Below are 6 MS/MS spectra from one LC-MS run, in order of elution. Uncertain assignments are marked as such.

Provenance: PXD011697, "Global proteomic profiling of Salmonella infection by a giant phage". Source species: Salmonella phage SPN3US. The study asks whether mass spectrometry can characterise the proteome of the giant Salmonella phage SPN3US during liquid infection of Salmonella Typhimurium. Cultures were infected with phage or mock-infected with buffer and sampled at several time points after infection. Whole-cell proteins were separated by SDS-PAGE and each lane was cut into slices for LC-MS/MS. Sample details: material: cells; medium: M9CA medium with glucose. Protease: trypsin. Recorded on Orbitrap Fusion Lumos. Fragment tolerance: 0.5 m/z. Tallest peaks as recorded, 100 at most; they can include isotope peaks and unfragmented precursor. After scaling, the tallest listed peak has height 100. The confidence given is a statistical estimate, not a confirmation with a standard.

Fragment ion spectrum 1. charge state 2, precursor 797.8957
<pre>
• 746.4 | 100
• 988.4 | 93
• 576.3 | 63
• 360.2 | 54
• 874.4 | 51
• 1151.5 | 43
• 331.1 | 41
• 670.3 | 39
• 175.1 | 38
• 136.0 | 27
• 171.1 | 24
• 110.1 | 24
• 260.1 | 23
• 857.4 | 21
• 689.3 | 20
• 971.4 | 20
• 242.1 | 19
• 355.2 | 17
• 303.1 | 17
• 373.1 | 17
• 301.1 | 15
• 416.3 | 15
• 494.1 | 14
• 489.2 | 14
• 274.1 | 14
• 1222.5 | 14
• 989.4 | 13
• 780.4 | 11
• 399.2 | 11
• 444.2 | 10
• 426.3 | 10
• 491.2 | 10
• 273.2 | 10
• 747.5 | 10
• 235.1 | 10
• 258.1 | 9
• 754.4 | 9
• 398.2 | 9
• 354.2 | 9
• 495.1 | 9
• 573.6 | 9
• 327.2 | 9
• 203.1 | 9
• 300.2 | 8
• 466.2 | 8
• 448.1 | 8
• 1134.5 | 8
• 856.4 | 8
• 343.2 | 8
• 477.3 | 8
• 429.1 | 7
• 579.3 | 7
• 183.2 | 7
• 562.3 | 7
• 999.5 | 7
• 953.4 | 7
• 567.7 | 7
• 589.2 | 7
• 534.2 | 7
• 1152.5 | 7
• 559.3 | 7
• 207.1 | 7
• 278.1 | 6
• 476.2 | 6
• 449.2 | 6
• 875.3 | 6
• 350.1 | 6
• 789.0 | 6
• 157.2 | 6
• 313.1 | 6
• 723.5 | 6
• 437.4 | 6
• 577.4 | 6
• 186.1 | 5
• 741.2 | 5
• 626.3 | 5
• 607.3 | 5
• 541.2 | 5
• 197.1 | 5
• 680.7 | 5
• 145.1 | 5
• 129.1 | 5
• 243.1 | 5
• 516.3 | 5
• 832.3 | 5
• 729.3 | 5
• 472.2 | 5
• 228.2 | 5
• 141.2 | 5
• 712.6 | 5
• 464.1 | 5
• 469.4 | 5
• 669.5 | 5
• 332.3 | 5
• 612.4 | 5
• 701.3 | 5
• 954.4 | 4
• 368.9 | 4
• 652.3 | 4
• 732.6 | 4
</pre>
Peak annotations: 175.1 y1 +R | 360.2 y2 +K[+57.0215] | 489.2 y3 +E | 576.3 y4 +S | 689.3 y5 +L | 746.4 y6 +G | 874.4 y7 +Q | 988.4 y8 +N | 1151.5 y9 +Y | 1222.5 y10 +A | 171.1 b2 +IG | 258.1 b3 +S | 373.1 b4 +D | 444.2 b5 +A | 607.3 b6 +Y | 343.2 y2-NH3 | 472.2 y3-NH3 | 559.3 y4-NH3 | 729.3 y6-NH3 | 856.4 y7-H2O | 857.4 y7-NH3 | 1134.5 y9-NH3 | 355.2 b4-H2O | 426.3 b5-H2O | 589.2 b6-H2O | 832.3 b8-NH3 | 579.3 a6 | 789.0 parent-H2O^2+ | 136.0 imm Y | 577.4 y4 13C | 747.5 y6 13C | 875.3 y7 13C | 989.4 y8 13C | 1152.5 y9 13C
Interpretation: IGSDAYNQGLSEK[+57.0215]R, probability 75%

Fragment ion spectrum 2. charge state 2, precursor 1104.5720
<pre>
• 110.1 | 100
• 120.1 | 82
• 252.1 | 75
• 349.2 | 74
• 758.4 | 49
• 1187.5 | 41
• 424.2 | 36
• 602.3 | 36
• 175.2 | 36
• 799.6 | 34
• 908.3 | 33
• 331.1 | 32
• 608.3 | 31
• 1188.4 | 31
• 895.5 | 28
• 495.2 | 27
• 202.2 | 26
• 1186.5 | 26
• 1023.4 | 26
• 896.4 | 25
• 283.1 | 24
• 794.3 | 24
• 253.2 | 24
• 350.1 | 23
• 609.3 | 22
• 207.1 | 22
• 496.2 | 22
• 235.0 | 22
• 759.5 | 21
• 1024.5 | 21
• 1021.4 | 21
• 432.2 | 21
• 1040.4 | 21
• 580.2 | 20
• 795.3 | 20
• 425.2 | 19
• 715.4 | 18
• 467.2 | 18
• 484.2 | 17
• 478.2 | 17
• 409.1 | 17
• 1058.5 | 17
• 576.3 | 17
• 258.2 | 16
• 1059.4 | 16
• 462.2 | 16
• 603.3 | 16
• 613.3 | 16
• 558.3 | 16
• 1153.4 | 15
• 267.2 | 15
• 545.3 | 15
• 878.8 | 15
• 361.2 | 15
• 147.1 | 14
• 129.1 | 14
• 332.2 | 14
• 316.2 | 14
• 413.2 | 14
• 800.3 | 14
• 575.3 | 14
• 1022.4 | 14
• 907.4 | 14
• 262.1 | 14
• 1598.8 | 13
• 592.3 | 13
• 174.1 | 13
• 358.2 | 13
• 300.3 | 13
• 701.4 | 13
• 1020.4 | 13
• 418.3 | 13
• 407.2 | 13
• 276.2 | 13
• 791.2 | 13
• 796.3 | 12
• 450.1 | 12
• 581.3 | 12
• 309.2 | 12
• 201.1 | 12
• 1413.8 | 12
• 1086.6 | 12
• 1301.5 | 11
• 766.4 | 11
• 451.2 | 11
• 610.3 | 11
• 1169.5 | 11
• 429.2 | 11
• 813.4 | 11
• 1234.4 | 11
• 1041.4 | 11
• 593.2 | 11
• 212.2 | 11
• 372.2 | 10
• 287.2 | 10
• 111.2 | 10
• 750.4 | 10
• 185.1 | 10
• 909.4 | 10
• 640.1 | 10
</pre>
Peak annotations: 147.1 y1 +K | 276.2 y2 +E | 462.2 y4 +SV | 575.3 y5 +L | 545.3 y9^2+ | 1186.5 y10 +P | 1598.8 y13 +WLI | 252.1 b2 +HN | 309.2 b3 +G | 424.2 b4 +D | 495.2 b5 +A | 608.3 b6 +L | 794.3 b7 +W | 907.4 b8 +L | 129.1 y1-H2O | 258.2 y2-H2O | 358.2 y3-NH3 | 558.3 y5-NH3 | 235.0 b2-NH3 | 407.2 b4-NH3 | 478.2 b5-NH3 | 467.2 a5 | 580.2 a6 | 766.4 a7
Interpretation: HNGDALWLIPNRDELSVEK as its M+2 isotope, probability 98%
Modified residues: none; Calculated mass: 2205.1178 Da; Protein match: Uncharacterized protein (SPN3US_0181, G5DES4); Position in protein: 107-125; Species: Salmonella phage

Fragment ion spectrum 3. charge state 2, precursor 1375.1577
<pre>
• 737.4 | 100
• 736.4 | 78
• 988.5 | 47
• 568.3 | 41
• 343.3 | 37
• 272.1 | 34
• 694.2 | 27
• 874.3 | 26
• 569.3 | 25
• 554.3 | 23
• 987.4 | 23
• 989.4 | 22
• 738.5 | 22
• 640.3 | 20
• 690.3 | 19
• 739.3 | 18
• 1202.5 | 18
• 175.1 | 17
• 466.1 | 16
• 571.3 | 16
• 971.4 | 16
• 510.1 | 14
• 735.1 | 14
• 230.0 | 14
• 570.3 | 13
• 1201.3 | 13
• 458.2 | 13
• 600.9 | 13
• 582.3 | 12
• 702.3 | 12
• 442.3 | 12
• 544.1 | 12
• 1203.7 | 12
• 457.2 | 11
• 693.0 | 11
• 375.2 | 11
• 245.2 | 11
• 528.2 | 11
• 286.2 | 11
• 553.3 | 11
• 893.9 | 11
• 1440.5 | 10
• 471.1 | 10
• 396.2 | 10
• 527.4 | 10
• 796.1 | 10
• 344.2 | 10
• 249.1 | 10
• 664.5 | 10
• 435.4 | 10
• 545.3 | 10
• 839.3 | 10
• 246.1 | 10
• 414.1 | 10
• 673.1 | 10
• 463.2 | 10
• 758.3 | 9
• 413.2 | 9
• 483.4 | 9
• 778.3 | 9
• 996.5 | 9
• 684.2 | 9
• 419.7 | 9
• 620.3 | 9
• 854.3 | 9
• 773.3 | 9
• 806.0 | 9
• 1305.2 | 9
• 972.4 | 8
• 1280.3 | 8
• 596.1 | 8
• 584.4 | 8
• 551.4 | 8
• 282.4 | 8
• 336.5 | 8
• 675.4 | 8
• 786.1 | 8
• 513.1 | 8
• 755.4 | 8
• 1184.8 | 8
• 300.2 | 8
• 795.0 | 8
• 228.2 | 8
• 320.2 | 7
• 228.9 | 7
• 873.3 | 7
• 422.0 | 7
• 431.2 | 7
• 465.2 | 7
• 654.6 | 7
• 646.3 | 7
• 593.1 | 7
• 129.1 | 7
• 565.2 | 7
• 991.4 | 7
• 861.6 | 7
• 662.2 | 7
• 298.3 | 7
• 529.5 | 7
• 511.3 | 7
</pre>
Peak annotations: 175.1 y1 +R | 272.1 y2 +P | 343.3 y3 +A | 568.3 y5 +PQ | 736.4 y7 +PA | 873.3 y8 +H | 987.4 y9 +N | 228.2 b2 +IN | 571.3 b5 +DLD | 553.3 b5-H2O | 554.3 b5-NH3 | 1202.5 y21^2+ or b21^2+
Interpretation: INDLDADEFFEHVVDNHPAPQAPR as its M+3 isotope, probability 95%
Modified residues: none; Calculated mass: 2745.2783 Da

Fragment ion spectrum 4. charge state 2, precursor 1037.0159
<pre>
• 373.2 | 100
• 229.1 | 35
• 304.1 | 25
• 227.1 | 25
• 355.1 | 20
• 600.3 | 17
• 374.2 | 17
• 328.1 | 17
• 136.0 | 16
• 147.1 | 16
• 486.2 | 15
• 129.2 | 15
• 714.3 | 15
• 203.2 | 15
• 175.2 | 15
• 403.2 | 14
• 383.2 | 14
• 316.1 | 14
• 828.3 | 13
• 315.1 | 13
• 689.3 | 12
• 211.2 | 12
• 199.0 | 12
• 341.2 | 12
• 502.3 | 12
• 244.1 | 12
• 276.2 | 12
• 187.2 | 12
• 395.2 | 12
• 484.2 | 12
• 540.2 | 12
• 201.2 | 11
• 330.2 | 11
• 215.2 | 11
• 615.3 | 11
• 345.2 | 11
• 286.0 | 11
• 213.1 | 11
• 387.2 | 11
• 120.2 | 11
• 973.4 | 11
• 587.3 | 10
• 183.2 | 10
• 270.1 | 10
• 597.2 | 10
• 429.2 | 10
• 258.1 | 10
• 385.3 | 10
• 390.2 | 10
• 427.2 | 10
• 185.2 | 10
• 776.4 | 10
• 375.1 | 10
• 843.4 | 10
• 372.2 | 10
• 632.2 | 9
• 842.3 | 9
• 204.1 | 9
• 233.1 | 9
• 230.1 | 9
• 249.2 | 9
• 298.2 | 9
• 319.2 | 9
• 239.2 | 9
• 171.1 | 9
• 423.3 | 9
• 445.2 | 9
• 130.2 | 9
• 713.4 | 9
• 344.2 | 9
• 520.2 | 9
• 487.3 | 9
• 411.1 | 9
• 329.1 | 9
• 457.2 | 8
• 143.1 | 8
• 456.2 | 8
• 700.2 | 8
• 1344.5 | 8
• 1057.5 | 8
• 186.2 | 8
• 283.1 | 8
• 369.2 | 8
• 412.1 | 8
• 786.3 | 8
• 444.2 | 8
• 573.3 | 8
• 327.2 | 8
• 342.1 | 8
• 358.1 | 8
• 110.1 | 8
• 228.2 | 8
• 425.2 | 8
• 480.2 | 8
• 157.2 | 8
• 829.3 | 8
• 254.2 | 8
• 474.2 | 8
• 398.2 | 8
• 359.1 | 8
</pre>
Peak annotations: 147.1 y1 +K | 276.2 y2 +E | 373.2 y3 +P | 486.2 y4 +I | 600.3 y5 +N | 713.4 y6 +L | 1057.5 y9 +C[+57.0215]AL | 1344.5 y12 +GDD | 229.1 b2 +LD | 328.1 b3 +V | 457.2 b4 +E | 615.3 b6 +TG | 258.1 y2-H2O | 355.1 y3-H2O | 540.2 b5-H2O | 597.2 b6-H2O | 201.2 a2 | 429.2 a4 | 587.3 a6 | 374.2 y3 13C
Interpretation: LDVETGIGDDC[+57.0215]ALLNIPEK as its M+1 isotope, probability 99%
Modified residues: carbamidomethylation on C11; Calculated mass: 2071.0143 Da

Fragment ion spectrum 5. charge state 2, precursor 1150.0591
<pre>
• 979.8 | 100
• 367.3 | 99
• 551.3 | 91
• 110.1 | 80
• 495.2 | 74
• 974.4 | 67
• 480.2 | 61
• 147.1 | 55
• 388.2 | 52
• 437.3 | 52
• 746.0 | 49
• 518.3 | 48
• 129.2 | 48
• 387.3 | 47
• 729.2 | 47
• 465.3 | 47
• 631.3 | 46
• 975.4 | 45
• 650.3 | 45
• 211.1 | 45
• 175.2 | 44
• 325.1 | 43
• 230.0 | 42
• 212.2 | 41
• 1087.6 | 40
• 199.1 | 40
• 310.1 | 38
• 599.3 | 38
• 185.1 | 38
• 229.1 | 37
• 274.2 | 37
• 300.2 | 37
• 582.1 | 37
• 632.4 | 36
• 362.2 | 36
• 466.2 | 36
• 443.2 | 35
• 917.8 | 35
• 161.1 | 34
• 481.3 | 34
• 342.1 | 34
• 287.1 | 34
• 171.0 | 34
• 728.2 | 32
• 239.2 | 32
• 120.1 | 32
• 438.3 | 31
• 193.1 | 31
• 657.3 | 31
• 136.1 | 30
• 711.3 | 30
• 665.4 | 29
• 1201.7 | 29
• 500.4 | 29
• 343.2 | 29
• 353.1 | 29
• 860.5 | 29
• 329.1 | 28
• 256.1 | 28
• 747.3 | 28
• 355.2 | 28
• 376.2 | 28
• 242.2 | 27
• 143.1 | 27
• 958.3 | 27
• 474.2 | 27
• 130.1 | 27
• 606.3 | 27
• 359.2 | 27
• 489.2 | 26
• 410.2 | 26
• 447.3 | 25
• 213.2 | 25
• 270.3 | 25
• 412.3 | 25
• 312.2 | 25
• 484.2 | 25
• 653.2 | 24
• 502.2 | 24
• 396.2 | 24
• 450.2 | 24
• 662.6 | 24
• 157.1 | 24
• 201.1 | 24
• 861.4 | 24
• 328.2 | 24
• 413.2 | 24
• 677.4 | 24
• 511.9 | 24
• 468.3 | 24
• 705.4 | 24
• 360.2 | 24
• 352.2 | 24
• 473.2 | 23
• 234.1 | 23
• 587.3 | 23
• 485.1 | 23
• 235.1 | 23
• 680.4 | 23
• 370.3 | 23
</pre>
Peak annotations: 147.1 y1 +K | 310.1 y2 +Y | 480.2 y4 +IG | 551.3 y5 +A | 650.3 y6 +V | 974.4 y10 | 1087.6 y11 +L | 1201.7 y12 +N | 230.0 b2 +ND | 287.1 b3 +G | 388.2 b4 +T | 502.2 b5 +N | 484.2 b5-H2O | 474.2 a5 | 120.1 imm F | 136.1 imm Y | 975.4 y10 13C
Interpretation: NDGTNNFYTANLGN[-17.0265]GIVAIGYK, probability 45%; NDGTNN[-17.0265]FYTANLGNGIVAIGYK, probability 25%
Too few site-determining ions to place the modification firmly.

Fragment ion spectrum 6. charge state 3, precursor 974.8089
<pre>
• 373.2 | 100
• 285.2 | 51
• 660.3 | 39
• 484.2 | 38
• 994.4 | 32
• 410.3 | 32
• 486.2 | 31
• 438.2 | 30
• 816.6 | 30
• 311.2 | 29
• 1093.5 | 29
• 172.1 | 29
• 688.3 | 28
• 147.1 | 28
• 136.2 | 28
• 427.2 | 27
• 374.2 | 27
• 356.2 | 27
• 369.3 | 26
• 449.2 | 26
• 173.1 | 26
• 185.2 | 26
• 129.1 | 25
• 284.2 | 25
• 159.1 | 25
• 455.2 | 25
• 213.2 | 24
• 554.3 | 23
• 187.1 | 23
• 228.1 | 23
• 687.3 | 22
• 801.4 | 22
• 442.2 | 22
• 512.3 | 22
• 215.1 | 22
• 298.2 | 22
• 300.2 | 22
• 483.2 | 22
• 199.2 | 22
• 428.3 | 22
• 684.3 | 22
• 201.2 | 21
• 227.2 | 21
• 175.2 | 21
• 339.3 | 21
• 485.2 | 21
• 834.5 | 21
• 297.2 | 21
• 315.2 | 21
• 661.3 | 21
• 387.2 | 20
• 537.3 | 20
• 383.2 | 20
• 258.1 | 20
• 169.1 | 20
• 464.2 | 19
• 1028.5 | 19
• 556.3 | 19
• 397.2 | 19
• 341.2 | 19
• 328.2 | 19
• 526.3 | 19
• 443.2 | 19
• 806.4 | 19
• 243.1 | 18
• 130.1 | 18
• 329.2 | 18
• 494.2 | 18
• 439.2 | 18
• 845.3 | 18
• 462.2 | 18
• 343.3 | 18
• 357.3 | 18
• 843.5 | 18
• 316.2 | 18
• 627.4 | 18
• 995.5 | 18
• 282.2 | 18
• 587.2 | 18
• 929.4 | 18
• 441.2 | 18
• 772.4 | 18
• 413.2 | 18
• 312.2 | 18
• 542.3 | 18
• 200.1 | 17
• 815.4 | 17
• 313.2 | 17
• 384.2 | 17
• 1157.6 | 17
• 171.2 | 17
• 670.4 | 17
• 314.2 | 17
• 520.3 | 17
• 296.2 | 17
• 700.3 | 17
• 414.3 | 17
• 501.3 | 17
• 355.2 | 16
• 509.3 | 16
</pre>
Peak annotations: 147.1 y1 +K | 373.2 y3 +PE | 501.3 y4 +Q | 687.3 y5 +W | 834.5 y6 +F | 994.4 y7 +C[+57.0215] | 1093.5 y8 +V | 228.1 b3 +GAV | 315.2 b4 +S | 688.3 b7 +LME | 801.4 b8 +I | 1157.6 b12 | 355.2 y3-H2O | 356.2 y3-NH3 | 484.2 y4-NH3 | 410.3 b5-H2O | 660.3 a7 | 129.1 b2 or y1-H2O | 159.1 imm W | 374.2 y3 13C | 995.5 y7 13C
Interpretation: GAVSLMEIPTTGETLDNVVC[+57.0215]FWQPEK as its M+1 isotope, probability 95%
Modified residues: carbamidomethylation on C20; Calculated mass: 2920.3987 Da